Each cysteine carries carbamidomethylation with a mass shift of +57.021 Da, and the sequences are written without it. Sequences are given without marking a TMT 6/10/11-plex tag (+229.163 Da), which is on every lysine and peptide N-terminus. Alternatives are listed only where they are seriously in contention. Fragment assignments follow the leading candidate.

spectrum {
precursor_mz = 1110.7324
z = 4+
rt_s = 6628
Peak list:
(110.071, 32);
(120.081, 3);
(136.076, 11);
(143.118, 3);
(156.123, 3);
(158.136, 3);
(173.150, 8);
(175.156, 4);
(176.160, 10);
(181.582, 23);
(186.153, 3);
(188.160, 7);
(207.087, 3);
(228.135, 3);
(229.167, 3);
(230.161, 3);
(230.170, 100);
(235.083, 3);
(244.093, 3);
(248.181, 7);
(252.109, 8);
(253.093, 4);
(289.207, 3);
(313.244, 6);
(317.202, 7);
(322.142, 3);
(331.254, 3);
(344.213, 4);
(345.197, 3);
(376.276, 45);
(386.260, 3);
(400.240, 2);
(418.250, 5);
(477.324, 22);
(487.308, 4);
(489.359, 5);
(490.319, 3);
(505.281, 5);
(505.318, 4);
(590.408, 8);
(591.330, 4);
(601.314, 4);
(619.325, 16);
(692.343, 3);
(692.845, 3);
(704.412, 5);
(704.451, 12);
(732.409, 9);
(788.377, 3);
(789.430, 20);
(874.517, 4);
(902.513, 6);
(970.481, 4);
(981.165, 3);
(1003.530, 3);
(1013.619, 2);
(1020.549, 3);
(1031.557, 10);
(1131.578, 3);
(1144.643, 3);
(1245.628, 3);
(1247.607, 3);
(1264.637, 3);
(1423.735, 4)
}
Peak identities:
ion	m/z
y1	376.276
y2	477.324
y3	590.408
y4	704.451
b1	317.202
b2	418.250
b3	505.281
b4	619.325
b5	732.409
b6	789.430
b7	902.513
b8	1031.557
b9	1144.643
y2-H2O^2	230.161
y4-NH3^2	344.213
y8-H3PO4	1131.578
y9-H3PO4	1245.628
b2-H2O	400.240
b4-H2O	601.314
b14-NH3^2	1003.530
a1	289.207
a4	591.330
a5	704.412
a7	874.517
NI internal	228.135
NE internal	244.093
HN internal	252.109
EK internal	487.308
H immonium	110.071
Y immonium	136.076
tag ion	230.170
Suggested sequence: STSNIGIELYDNEKNS[+79.9663]DDS[+79.9663]CVHNEDS[+79.9663]NNLTK
P(correct): 30%
Next best: STSNIGIELY[+79.9663]DNEKNS[+79.9663]DDS[+79.9663]CVHNEDSNNLTK (25%); STSNIGIELY[+79.9663]DNEKNS[+79.9663]DDSCVHNEDS[+79.9663]NNLTK (20%); STSNIGIELY[+79.9663]DNEKNSDDS[+79.9663]CVHNEDS[+79.9663]NNLTK (20%)
These differ only in where the modification sits.
Protein match: Myosin E, putative (PF3D7_0613900, C6KSY1)
Taxon: Plasmodium falciparum
Neutral mass: 4438.900 Da

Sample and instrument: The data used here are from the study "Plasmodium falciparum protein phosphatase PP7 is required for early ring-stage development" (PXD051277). The biological source of the sample is Plasmodium falciparum 3D7. The sample: strain: 3D7 DiCre PP7-HA:loxP; material: schizonts (saponin-lysed parasite pellet); medium: RPMI 1640 with Albumax II in human erythrocytes; extract: SMOAC phosphopeptide enrichment, basic reversed-phase fractionation; tmt channels: vehicle (DMSO) vs rapamycin-induced PP7 disruption, 5 each; fraction: fraction 4. Digestion was done with trypsin. Instrument and fragmentation method: Orbitrap Eclipse, HCD.